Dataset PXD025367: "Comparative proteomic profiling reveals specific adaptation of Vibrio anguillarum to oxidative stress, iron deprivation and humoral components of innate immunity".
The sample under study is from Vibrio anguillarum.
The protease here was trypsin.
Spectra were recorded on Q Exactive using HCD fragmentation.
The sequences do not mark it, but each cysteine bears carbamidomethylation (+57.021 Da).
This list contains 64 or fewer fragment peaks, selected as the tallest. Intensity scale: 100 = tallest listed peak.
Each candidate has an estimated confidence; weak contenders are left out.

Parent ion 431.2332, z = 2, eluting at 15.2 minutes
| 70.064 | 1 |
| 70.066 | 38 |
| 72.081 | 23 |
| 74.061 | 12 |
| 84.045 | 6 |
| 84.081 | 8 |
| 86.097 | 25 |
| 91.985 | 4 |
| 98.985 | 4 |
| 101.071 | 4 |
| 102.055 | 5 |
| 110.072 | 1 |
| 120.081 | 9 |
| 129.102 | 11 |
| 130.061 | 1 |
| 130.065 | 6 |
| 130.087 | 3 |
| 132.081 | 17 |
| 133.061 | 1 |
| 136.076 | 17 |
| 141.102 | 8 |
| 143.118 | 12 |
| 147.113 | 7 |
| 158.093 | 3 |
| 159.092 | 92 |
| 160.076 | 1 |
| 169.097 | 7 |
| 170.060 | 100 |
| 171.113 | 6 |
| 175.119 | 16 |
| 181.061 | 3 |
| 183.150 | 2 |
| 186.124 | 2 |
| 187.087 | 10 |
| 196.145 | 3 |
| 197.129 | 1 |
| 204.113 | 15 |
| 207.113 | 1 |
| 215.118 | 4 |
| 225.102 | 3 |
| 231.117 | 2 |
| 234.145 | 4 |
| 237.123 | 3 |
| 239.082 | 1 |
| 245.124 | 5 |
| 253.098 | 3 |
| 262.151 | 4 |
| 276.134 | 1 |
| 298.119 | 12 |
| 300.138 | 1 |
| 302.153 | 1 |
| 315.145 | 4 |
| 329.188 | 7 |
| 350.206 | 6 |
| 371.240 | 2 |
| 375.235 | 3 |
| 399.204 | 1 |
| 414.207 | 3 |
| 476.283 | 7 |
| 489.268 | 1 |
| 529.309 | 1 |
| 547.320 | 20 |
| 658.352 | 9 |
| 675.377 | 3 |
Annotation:
175.12  y1 +R
262.15  y2 +S
375.24  y3 +L
476.28  y4 +T
547.32  y5 +A
675.38  y6 +Q
315.15  b2 +WQ
158.09  y1-NH3
245.12  y2-NH3
529.31  y5-H2O
658.35  y6-NH3
329.19  y6-H2O 2+
298.12  b2-NH3
74.06  Imm-T
84.05  Imm-Q-NH3
86.10  Imm-L/I
101.07  Imm-Q
159.09  Imm-W
Leading candidate: WQATLSR
Estimated probability: 0.99
Mods: none | Formula: C38H60N12O11 | Mass error: +1.6 ppm | Explained intensity: 39% | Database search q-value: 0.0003